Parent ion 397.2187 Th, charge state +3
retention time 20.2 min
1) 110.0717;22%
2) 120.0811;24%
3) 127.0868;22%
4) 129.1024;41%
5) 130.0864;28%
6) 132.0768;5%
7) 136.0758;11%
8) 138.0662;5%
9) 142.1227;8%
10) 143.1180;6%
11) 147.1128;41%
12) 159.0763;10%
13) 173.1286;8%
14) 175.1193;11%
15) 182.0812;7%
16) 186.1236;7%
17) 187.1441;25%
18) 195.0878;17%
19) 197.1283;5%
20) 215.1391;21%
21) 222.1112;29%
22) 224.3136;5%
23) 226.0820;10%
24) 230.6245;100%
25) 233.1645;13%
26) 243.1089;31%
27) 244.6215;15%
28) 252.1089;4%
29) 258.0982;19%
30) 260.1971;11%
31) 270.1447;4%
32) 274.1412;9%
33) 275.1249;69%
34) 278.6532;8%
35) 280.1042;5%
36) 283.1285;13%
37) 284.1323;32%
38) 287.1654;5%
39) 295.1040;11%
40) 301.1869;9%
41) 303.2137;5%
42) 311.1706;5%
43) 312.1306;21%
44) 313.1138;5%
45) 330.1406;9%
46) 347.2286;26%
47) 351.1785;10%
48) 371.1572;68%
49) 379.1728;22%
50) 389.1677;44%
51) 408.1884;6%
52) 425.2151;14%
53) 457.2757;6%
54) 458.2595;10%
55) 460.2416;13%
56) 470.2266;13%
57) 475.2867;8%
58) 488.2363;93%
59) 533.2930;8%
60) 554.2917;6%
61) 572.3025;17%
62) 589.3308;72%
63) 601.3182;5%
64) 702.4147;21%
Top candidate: HHNVINQSIK
Confidence: 99%
PTMs: none | Chemical formula: C51H84N18O15 | Calculated mass: 1188.6364 Da | Precursor error: -1.7 ppm | Share of listed intensity explained: 58% | Bonds covered: 8 of 9 | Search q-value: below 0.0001 | Order taken from the database: none
Identified fragments: 147.11 is y1, 260.20 is y2, 347.23 is y3, 475.29 is y4, 589.33 is y5, 702.41 is y6, 275.12 is b2, 138.07 is b2 2+, 389.17 is b3, 195.09 is b3 2+, 488.24 is b4, 244.62 is b4 2+, 601.32 is b5, 129.10 is y1-H2O, 130.09 is y1-NH3, 457.28 is y4-H2O, 572.30 is y5-NH3, 371.16 is b3-H2O, 470.23 is b4-H2O, 460.24 is a4, 243.11 is int. NQ, 252.11 is int. HN, 312.13 is int. NQS-H2O, 330.14 is int. NQS, 351.18 is int. HNV, 110.07 is imm H

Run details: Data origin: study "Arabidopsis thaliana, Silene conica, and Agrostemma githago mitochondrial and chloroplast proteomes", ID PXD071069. Digest: trypsin. Precursors were fragmented using HCD; instrument: Q Exactive HF.